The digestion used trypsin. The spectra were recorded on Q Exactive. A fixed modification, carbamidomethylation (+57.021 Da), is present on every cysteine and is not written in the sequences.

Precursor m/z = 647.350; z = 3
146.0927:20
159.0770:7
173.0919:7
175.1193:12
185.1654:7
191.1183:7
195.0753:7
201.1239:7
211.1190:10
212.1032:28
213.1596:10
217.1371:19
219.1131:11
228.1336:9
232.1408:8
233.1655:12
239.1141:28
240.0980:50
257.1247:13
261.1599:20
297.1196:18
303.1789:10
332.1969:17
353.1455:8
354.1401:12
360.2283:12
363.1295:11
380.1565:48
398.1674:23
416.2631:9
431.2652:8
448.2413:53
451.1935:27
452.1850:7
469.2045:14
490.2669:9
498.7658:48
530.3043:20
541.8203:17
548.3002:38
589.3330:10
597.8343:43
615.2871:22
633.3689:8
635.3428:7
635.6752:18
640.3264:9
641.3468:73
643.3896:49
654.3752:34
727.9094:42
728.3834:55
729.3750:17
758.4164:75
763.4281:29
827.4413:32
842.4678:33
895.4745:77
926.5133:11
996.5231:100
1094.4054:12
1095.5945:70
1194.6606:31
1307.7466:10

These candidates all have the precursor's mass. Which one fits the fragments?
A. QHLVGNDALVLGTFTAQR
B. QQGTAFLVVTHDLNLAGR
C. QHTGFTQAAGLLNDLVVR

The answer is QQGTAFLVVTHDLNLAGR, option B.

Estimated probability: 99%
Fragment assignments:
996.52	y_9
895.47	y_8
758.42	y_7
641.35	precursor-H2O(3+)
1095.59	y_10
448.24	y_8(2+)
240.10	b_2-NH3
643.39	y_6
498.77	y_9(2+)
597.83	y_11(2+)
727.91	y_13(2+)
548.30	y_10(2+)
654.38	y_12(2+)
842.47	y_16(2+)
827.44	b_8-H2O
1194.66	y_11
763.43	y_14(2+)
239.11	b_2-H2O
398.17	b_4-NH3
615.29	b_6-H2O
530.30	y_5
261.16	internal-FL
297.12	b_3-NH3
332.20	internal-AFL
469.20	b_5-NH3
257.12	b_2
360.23	internal-FLV
233.17	internal-FL-CO
354.14	internal-THD
175.12	y_1
926.51	b_9-H2O
219.11	internal-AF
303.18	y_3
1307.75	y_12
213.16	internal-LV
228.13	internal-LN
416.26	y_4
640.33	b_12-H2O(2+)
232.14	y_2
431.27	internal-AFLV
185.17	internal-LV-CO
201.12	internal-VT
173.09	internal-TA
191.12	internal-AF-CO
159.08	internal-GT